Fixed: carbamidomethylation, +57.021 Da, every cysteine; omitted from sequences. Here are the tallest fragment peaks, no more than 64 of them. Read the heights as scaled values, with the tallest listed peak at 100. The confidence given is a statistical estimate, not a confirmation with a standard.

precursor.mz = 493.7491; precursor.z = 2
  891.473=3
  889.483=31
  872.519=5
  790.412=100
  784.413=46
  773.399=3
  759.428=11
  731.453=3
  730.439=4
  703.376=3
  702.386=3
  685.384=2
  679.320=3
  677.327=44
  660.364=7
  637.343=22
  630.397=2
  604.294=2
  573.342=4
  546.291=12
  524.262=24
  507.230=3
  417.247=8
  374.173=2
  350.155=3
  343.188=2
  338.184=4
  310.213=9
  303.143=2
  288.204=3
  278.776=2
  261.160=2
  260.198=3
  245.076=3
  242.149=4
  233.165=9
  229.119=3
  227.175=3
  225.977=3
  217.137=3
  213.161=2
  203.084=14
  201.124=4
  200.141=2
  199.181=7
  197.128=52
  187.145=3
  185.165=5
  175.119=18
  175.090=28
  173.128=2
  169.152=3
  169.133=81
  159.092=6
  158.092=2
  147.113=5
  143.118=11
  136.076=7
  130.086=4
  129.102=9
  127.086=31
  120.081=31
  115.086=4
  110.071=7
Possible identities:
  AMFIWYR 0.99
Mods: none
Formula: C49H67N11O9S
Monoisotopic mass: 985.4844 Da
Precursor error: -0.8 ppm
Explained intensity: 28%
Neutral mass: 985.484 Da
Stretches of unproven order: A1-M2
Peak identities: 784.413 is y5, 120.081 is imm F, 175.090 is a2, 524.262 is y3, 637.343 is y4, 175.119 is y1, 203.084 is b2, 136.076 is imm Y, 159.092 is imm W, 338.184 is y2, 350.155 is b3, 507.230 is y3-NH3, 158.092 is y1-NH3

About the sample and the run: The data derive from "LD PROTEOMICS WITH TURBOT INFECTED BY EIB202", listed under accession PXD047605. The biological source of the sample is Scophthalmus maximus. Digestion of the proteins employed trypsin. Recorded with HCD fragmentation (instrument: Q Exactive HF).